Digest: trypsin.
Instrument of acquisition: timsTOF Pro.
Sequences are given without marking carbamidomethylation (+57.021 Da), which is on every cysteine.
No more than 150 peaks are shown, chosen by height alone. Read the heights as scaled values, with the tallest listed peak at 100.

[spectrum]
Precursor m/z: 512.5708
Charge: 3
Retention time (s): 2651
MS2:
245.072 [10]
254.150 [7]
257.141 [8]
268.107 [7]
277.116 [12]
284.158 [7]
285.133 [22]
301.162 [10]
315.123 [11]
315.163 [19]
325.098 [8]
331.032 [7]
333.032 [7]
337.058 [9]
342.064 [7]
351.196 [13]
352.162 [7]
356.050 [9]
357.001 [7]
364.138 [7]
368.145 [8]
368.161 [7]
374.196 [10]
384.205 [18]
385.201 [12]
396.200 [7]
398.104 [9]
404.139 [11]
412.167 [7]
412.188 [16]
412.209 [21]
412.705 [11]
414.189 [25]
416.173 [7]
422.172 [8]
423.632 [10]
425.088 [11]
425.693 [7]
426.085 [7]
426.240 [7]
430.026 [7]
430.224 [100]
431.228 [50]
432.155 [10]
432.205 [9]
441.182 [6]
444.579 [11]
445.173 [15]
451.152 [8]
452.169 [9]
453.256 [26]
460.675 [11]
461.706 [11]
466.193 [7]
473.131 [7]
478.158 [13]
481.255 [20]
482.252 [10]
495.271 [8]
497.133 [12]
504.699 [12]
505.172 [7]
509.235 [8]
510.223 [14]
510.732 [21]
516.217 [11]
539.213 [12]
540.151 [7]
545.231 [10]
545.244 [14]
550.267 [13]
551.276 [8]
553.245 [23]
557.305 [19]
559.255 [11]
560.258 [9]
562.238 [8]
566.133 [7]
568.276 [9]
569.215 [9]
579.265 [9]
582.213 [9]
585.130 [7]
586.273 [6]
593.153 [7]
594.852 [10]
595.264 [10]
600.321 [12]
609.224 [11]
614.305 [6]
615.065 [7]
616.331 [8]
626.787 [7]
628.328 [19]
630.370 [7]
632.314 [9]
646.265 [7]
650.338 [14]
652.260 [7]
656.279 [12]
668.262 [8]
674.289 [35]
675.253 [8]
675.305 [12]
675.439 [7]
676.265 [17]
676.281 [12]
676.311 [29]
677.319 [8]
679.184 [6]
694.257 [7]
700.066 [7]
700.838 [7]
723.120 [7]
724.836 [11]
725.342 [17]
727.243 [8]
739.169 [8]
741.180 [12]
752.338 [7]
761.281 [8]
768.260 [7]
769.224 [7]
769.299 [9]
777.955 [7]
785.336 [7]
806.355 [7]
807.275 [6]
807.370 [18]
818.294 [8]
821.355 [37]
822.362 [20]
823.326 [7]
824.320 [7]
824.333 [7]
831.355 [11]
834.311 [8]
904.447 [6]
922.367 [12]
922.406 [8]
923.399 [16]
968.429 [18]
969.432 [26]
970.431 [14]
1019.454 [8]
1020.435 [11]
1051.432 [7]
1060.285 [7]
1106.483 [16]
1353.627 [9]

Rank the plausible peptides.
SPVFHFFEDPEGK
ID confidence: very strong

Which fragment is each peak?
284.16 (b3), 315.16 (y3-H2O), 412.21 (y4-H2O), 430.22 (y4), 431.23 (y4 isotope), 545.24 (y5), 550.27 (b5-H2O), 551.28 (b5-H2O isotope), 553.25 (y9++), 568.28 (b5), 579.27 (int(FHFF)), 626.79 (y10++), 656.28 (y6-H2O), 674.29 (y6), 676.31 (y11++), 724.84 (y12++), 725.34 (y12++ isotope), 821.36 (y7), 822.36 (y7 isotope), 968.43 (y8), 1106.48 (b9)

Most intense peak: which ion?
m/z 430.224 is y4: the last 4 residues (PEGK), charge 1+.

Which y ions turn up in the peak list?
y4, y5, y6, y7, y8, y9, y10, y11 and y12.